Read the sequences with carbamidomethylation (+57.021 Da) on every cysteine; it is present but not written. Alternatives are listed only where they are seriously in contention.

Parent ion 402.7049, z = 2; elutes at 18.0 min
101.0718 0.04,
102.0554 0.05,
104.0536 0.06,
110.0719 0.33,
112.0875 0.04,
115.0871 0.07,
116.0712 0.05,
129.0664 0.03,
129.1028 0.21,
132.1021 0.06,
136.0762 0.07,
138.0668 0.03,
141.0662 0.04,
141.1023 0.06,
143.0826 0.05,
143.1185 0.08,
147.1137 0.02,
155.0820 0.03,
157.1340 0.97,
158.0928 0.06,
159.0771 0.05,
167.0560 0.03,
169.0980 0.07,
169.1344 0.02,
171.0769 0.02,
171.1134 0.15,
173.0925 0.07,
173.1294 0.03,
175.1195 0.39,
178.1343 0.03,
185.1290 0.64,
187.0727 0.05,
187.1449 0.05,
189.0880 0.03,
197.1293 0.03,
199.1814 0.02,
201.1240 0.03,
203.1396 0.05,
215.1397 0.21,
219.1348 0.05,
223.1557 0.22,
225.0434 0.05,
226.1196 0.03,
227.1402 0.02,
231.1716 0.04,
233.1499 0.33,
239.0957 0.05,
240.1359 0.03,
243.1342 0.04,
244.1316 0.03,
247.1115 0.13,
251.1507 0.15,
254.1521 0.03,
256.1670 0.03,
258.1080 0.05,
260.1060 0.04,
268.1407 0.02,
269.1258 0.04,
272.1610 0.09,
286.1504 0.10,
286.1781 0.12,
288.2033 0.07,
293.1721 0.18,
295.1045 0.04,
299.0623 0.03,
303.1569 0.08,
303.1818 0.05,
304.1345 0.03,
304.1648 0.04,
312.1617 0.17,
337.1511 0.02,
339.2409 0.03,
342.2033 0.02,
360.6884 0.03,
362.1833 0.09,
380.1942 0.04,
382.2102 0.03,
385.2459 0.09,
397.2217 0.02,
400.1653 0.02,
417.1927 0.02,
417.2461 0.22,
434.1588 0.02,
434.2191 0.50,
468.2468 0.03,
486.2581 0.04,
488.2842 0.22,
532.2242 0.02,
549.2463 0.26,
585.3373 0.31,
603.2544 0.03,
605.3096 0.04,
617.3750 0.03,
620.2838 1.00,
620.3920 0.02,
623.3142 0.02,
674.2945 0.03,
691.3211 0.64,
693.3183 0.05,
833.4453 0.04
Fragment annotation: y1 +R (175.1195), y2 +Q (303.1818), y3 +M (434.2191), y4 +D (549.2463), y5 +A (620.2838), y6 +A (691.3211), b2 +LA (185.1290), b3 +A (256.1670), y1-NH3 (158.0928), y2-NH3 (286.1504), y3-NH3 (417.1927), y4-NH3 (532.2242), y5-NH3 (603.2544), y6-NH3 (674.2945), a2 (157.1340), int AA-CO (115.0871), int AA (143.0826), int AD-CO (159.0771), int AD (187.0727), int AAD (258.1080), int MQ (260.1060), Imm-Q (101.0718), Imm-M (104.0536), Imm-R-NH3 (112.0875)
Rank 1: LAADMQR
Assignment confidence: 99%
Modified residues: none
Formula: C32H57N11O11S
Calculated monoisotopic mass: 803.3960 Da
Precursor mass error: -0.9 ppm
Backbone bonds with an ion: 6 of 6
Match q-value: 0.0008
Taxon: Marchantia polymorpha
Probably co-isolated: HIEKDPALER, 3+, precursor 403.22. Ions: b2 (251.1507), y2 (304.1648), b3 (380.1942), y3 (417.2461), y4 (488.2842), y5 (585.3373), b5 (623.3142)

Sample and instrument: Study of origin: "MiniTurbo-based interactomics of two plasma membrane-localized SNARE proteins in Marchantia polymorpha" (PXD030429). The sample comes from Marchantia polymorpha. Peptides were generated by digestion with trypsin. MS/MS on Q Exactive, fragmentation by HCD.